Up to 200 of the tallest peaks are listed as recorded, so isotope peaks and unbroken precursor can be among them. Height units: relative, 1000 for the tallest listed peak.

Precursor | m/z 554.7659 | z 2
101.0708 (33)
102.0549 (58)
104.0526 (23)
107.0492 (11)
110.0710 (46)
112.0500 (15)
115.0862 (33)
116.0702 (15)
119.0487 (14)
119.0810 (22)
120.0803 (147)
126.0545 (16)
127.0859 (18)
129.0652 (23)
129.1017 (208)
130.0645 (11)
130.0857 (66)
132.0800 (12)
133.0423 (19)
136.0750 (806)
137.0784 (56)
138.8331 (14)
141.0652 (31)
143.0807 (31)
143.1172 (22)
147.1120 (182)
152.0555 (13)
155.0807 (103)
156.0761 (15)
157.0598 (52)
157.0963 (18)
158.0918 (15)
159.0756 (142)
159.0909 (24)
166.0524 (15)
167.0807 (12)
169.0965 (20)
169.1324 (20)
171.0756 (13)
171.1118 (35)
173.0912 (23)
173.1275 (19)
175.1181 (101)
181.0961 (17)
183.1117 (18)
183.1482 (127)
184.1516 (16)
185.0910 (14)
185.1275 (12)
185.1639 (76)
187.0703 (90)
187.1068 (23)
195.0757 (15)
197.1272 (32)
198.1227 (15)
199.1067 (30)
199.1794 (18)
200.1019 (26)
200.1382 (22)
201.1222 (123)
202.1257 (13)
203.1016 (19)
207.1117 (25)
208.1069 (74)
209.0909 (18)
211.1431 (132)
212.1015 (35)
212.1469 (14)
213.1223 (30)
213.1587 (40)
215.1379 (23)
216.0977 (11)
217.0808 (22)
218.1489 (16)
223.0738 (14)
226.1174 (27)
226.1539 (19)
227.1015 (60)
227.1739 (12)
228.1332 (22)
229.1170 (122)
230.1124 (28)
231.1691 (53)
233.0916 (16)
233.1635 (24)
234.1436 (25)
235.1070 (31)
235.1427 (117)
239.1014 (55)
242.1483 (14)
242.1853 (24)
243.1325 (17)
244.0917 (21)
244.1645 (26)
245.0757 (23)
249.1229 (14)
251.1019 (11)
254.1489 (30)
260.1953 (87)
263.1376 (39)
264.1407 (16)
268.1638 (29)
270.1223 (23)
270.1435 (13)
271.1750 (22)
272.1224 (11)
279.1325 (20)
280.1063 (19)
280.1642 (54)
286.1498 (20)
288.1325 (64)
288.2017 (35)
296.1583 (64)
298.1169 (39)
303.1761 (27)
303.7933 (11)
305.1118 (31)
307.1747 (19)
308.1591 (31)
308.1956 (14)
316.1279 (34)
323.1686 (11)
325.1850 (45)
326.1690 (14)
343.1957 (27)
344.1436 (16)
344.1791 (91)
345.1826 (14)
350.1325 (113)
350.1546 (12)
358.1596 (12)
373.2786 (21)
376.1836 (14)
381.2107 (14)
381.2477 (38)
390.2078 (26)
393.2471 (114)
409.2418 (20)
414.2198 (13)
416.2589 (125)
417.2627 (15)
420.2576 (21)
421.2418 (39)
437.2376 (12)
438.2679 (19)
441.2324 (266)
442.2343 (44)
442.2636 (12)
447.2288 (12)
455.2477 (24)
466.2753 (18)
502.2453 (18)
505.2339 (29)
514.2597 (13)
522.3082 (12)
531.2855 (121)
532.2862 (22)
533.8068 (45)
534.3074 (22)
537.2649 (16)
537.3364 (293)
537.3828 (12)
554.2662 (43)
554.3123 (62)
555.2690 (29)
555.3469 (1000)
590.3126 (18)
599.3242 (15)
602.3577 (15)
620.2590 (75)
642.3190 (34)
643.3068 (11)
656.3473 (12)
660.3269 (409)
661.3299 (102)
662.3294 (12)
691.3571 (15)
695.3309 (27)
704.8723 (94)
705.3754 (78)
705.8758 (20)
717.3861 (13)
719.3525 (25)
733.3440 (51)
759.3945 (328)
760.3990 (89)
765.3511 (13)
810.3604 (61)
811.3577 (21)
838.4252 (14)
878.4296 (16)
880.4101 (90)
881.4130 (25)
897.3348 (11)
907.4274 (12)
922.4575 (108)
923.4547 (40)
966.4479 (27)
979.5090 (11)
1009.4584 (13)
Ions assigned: {"101.07": "imm Q", "102.05": "imm E", "136.08": "imm Y", "137.08": "imm Y M+1", "158.09": "y1-NH3", "159.08": "a2", "175.12": "y1", "187.07": "b2", "286.15": "y2-NH3", "303.18": "y2", "344.14": "int. VED", "350.13": "b3", "358.16": "int. EDL", "416.26": "y3", "417.26": "y3 M+1", "514.26": "y4-NH3", "531.29": "y4", "532.29": "y4 M+1", "642.32": "y5-H2O", "643.31": "y5-NH3", "660.33": "y5", "661.33": "y5 M+1", "662.33": "y5 M+2", "759.39": "y6", "760.40": "y6 M+1", "922.46": "y7", "923.45": "y7 M+1"}
First choice: DAYVEDLQR
How sure: secure, 99%
PTMs: none | Elemental formula: C47H73N13O18 | Calculated monoisotopic mass: 1107.5197 Da | Mass error: -2.2 ppm | Intensity explained: 29% | Protein: Dynein intermediate chain 2, ciliary-like (LOC116287389, A0A6P8HB73) | Position in protein: 227-235 | Neutral mass: 1107.517 Da | Cleavage: one end was not made by the enzyme | Order taken from the database: D1-A2

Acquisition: Biological source: Actinia fragacea. Experimental condition: extract: SDT buffer protein extract, trypsin digest. The peptides result from digestion with trypsin. Acquisition: HCD on Q Exactive HF.